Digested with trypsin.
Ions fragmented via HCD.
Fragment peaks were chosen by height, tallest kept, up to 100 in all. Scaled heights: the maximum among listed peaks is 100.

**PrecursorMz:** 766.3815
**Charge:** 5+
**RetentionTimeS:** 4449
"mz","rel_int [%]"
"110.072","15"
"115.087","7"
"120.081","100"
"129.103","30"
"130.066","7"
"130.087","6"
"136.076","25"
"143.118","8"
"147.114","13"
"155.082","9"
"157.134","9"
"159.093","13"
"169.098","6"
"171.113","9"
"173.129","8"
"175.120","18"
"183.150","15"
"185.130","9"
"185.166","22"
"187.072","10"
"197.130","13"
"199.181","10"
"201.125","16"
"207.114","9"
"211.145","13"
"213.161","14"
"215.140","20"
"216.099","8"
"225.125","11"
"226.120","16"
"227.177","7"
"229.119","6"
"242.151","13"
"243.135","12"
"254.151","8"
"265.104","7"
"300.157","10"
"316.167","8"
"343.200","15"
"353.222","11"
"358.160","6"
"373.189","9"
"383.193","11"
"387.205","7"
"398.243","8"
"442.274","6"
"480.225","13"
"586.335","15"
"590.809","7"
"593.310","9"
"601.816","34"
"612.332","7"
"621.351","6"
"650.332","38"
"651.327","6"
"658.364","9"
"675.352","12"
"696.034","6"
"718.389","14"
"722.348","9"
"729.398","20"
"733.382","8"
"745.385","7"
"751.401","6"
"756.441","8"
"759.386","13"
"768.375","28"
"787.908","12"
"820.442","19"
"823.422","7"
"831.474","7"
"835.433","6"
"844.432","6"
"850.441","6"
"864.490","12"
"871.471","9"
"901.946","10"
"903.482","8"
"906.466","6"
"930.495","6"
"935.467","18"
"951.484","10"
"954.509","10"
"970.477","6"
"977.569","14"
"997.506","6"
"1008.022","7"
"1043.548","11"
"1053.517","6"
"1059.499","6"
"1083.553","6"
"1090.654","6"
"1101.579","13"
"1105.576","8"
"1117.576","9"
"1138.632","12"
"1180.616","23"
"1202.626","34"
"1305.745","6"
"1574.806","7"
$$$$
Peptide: VIVEEYLEGEEASFFALVDGEHAIPLESAQDHKR
Certainty: 90%
Not ruled out: n/a
Mods: none | Molecular formula: C171H259N43O57 | Error: +0.6 ppm | Matched intensity: 27% | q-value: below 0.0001 | Measured neutral mass: 3826.871 Da
Ions assigned: 110.072 [imm. H] | 120.081 [imm. F] | 136.076 [imm. Y] | 175.120 [y1+] | 185.166 [a2+] | 213.161 [b2+] | 300.157 [internal LEG] | 358.160 [internal VEE] | 590.809 [y10++] | 696.034 [y19+++] | 733.382 [b6+] | 751.401 [y13++] | 823.422 [y7-H2O+] | 835.433 [y15-H2O++] | 844.432 [y15++] | 901.946 [y16++] | 951.484 [y17++] | 970.477 [y8+] | 1008.022 [y18++] | 1043.548 [y19++] | 1083.553 [y9+] | 1180.616 [y10+]